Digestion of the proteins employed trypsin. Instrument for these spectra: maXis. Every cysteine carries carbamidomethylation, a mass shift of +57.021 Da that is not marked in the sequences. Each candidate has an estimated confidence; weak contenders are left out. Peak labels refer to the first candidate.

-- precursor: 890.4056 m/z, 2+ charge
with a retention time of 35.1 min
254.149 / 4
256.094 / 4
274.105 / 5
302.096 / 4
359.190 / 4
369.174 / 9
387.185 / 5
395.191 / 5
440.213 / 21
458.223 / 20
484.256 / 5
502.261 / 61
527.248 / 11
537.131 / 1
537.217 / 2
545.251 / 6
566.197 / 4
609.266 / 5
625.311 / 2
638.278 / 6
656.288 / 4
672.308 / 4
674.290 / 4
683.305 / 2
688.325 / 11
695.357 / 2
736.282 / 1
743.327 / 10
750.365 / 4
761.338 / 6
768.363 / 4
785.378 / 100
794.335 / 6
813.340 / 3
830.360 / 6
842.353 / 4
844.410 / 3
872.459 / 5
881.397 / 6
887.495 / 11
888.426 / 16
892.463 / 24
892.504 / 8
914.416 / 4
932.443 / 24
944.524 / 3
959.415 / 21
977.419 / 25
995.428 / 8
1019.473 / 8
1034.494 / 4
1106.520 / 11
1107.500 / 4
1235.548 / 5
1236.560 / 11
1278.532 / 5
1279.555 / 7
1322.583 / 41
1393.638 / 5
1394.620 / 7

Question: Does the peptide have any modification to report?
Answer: None to report.

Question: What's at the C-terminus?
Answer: It is lysine (K).

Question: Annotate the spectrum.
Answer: 502.26 [y5]; 688.33 [y7]; 785.38 [y8]; 932.44 [y9]; 1019.47 [y10]; 1106.52 [y11]; 1235.55 [y12]; 1322.58 [y13]; 1393.64 [y14]; 274.11 [b3]; 387.19 [b4]; 458.22 [b5]; 545.25 [b6]; 674.29 [b7]; 761.34 [b8]; 995.43 [b10]; 1278.53 [b13]; 484.26 [y5-H2O]; 609.27 [y12-H2O++]; 256.09 [b3-H2O]; 369.17 [b4-H2O]; 440.21 [b5-H2O]; 527.25 [b6-H2O]; 656.29 [b7-H2O]; 743.33 [b8-H2O]; 830.36 [b9-H2O]; 977.42 [b10-H2O]; 359.19 [a4]; 881.40 [prec-H2O++]

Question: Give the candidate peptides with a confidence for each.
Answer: EGSLASESSFPGEPSGNK (confidence 0.99)

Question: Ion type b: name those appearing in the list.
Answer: b3, b4, b5, b6, b7, b8, b10 and b13.

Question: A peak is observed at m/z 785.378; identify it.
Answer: m/z 785.378 is assigned as y8, that is, the last 8 residues (PGEPSGNK), charge 1+.

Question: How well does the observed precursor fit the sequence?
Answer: The calculated m/z comes out at 890.4052, for an error of +0.4 ppm.

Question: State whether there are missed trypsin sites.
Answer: No missed cleavages.